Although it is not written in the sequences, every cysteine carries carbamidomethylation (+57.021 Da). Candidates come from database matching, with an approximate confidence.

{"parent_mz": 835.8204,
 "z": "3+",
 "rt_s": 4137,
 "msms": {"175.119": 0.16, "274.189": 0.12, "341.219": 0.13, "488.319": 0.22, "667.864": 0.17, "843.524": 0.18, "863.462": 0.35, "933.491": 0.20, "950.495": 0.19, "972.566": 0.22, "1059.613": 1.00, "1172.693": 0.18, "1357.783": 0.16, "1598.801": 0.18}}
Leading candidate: VSGGLHGVGVSVVNALSEELILTVR
Conf.: 90%
Molecular formula: C110H189N31O35 | Calculated monoisotopic mass: 2504.3962 Da | Precursor mass error: +17.2 ppm | Intensity explained: 80% | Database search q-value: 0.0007 | Neutral mass: 2504.439 Da
Fragment matches:
* 175.12 = y1
* 274.19 = y2
* 488.32 = y4
* 843.52 = y7
* 863.46 = b10
* 950.50 = b11
* 972.57 = y8
* 1059.61 = y9
* 1172.69 = y10
* 1357.78 = y12

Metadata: Cleavage enzyme: trypsin. Analysis was carried out on Q Exactive.